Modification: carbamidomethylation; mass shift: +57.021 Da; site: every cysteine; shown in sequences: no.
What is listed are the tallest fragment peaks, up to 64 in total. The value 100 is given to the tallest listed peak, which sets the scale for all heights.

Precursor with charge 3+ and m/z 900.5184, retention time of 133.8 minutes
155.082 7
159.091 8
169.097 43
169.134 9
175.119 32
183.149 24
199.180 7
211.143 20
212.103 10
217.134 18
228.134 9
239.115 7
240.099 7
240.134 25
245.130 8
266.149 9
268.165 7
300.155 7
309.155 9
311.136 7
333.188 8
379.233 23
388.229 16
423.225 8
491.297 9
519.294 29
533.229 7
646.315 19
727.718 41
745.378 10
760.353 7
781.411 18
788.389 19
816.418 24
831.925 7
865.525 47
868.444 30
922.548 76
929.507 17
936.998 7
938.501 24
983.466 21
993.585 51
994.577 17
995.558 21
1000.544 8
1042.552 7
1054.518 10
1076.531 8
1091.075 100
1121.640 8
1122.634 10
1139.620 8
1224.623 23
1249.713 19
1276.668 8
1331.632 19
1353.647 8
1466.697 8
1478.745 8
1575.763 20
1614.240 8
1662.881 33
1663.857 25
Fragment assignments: 175.119 y1, 212.103 int(GPG), 268.165 int(PAV), 309.155 int(GPGP), 388.229 y4, 865.525 y9, 922.548 y10, 993.585 y11, 1121.640 y12, 1122.634 y12+i, 1139.620 b12, 1249.713 y13
Best candidate: LSLTATGDLPAVVLVQQAGPGPILAAAR
Probability: 90%
Not ruled out: none in contention
Modifications: none; Chemical formula: C121H207N33O36; Monoisotopic mass: 2698.5382 Da; Explained intensity: 25%; Backbone bonds with an ion: 8 of 27; Taxon: Ruegeria pomeroyi; Stretches of unproven order: L1-V12, V13-V15, P20-L24
Probably mixed in: AAPAPLPPNPLPVIEGLADSPLHQMR/3 at m/z 901.15, with 240.134 b3, 781.411 y6, 868.444 y7, 983.466 y8, 1224.623 y11

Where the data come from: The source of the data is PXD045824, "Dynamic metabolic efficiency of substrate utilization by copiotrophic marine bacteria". Organisms in this study: Alteromonas macleodii and Ruegeria pomeroyi DSS-3. The peptides come from proteins digested with trypsin. Data were collected on Orbitrap Fusion.